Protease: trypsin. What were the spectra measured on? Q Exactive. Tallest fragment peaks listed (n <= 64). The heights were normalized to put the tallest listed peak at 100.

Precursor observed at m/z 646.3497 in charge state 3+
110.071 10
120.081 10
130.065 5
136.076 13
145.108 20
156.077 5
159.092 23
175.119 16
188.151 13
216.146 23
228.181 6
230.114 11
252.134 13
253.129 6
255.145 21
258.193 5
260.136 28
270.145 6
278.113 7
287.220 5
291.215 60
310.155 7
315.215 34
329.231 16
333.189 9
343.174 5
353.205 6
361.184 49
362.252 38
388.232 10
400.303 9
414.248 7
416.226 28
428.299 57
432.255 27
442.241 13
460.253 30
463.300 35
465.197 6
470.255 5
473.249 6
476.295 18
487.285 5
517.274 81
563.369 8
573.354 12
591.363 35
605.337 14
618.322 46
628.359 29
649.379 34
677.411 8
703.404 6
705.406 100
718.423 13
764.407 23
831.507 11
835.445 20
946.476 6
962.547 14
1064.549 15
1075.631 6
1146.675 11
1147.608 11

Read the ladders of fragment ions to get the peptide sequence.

Precursor neutral mass is 1936.027 Da (m/z 646.3497, charge state 3+).

Here is the y series, read from the C-terminus and starting from water plus a proton (19.018):
y1 291.215: +272.197 = K(+144.10)
y2 362.252: +71.037 = A
y3 463.300: +101.048 = T
y4 649.379: +186.079 = W
y5 764.407: +115.028 = D
y6 835.445: +71.038 = A
y8 1064.549: +229.104 = a gap that fits Q + T (order open)
Remainder from the last y ion to MH+: 872.49 = residues not identified by this step

Series: b; read from: N-terminus; start: a proton (1.007):
b1 216.146: +215.139 = A with the terminal +144.10
b2 315.215: +99.069 = V
b3 428.299: +113.084 = L/I
b4 591.363: +163.064 = Y
b5 705.406: +114.043 = N

Across the two ladders, b 705.406 to the complement of y 1064.549: 168.09 = a gap that fits A + P (order open)

What the steps support is [+144.1021]-AVLYN<168.09><229.104>ADWTAK[+144.1021]; they leave the rest open. I and L are not distinguished.

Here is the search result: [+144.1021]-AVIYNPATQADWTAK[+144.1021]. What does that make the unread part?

PA accounts for the 168.09 gap (calc. 168.090).
TQ accounts for the 229.104 gap (calc. 229.106).
Total: 1936.030 Da calculated, 1936.027 Da from the precursor.

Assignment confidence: 99%
Identified fragments:
ion	m/z
b5	705.41
y1	291.22
b3	428.30
y2	362.25
y3	463.30
b4	591.36
b2	315.22
y4	649.38
y5	764.41
imm W	159.09
b1	216.15
y6	835.45
intact tag	145.11
y8	1064.55
internal PAT-H2O	252.13
a1	188.15
imm Y	136.08
b4-H2O	573.35
internal TQ	230.11
a3	400.30
a4	563.37
a5	677.41
internal YN	278.11
y7-NH3	946.48
internal PAT	270.15
y7-H2O^2	473.25
a2	287.22